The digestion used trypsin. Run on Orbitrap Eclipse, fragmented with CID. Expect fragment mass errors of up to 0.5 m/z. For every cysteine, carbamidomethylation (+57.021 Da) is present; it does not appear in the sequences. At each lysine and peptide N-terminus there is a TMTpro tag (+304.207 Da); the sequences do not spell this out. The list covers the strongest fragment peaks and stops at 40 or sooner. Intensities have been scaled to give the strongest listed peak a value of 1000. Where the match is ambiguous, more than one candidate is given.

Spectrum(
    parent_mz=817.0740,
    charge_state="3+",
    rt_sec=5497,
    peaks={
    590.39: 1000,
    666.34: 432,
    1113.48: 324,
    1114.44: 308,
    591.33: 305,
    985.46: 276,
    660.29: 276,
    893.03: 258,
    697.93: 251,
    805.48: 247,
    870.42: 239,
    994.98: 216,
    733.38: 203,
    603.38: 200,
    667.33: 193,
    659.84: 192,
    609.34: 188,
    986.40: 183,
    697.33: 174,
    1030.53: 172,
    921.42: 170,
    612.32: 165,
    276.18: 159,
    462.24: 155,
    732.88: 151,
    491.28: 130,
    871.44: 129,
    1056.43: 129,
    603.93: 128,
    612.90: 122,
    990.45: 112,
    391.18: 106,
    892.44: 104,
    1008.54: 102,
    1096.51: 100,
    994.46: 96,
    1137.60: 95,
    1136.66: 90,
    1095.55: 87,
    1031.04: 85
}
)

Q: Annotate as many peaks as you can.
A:
y2 +TR 276.18
y3 +D 391.18
y4 +A 462.24
y5 +F 609.34
y6 +G 666.34
y8 +GF 870.42
y9 +D 985.46
y10 +A 1056.43
y11 +G 1113.48
b1 +W 491.28
b2 +V 590.39
b6 1008.54
b7 +Q 1136.66
b10²⁺ +SLG 697.33
b11²⁺ +A 733.38
b14²⁺ +DGF 892.44
b16²⁺ +GF 994.98
y11-NH3 1096.51
y18-H2O²⁺ or b15²⁺ 921.42
b2 isotope 591.33
y6 isotope 667.33
y8 isotope 871.44
y9 isotope 986.40

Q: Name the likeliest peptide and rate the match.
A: WVPGTYQSLGADGFGFADTR
Probability correct: 99%

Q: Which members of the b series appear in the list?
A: b1, b2, b6, b7, b10, b11, b14 and b16.

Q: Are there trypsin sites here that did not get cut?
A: There are none.

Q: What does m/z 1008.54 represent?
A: It is b6 at m/z 1008.54: the first 6 residues (WVPGTY), charge 1+.